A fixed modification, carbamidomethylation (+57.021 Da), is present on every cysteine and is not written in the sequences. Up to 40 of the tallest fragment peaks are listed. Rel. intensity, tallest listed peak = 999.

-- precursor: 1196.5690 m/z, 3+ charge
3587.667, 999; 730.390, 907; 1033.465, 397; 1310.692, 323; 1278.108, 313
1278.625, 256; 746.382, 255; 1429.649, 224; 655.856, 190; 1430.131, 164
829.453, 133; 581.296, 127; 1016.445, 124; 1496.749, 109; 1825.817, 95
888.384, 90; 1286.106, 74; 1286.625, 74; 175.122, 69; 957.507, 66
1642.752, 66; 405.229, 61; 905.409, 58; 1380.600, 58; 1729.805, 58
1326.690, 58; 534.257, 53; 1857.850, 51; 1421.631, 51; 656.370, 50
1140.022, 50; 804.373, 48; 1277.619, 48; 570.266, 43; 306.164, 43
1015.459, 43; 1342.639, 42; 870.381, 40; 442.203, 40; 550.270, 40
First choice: QQQGQSFTQPQQQQSQSFGQ(+0.98)PQQQVPVEVMR
Confidence: 95%
Modifications: deamidation on Q20; Elemental formula: C151H235N47O53S; Calculated monoisotopic mass: 3586.6859 Da; Share of listed intensity explained: 54%; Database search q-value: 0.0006; Measured neutral mass: 3586.685 Da
Interpreted peaks: 175.122 is y1+ | 306.164 is y2+ | 405.229 is y3+ | 730.390 is y6+ | 829.453 is y7+ | 957.507 is y8+ | 1310.692 is y11+ | 655.856 is y11++ | 1496.749 is y13+ | 1278.108 is y22++ | 442.203 is b4+ | 570.266 is b5+ | 804.373 is b7+ | 905.409 is b8+ | 1033.465 is b9+ | 1642.752 is b14+ | 1729.805 is b15+ | 1857.850 is b16+ | 888.384 is b8-NH3+ | 1015.459 is b9-H2O+ | 1016.445 is b9-NH3+

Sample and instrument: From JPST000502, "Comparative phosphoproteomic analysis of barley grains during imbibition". Conditions of this sample: organism: Hordeum vulgare; strain: Golden Promise; material: embryo; extract: phosphopeptide enrichment (HAMMOC, titania). Digestion enzyme: trypsin. Instrument of acquisition: TripleTOF 5600.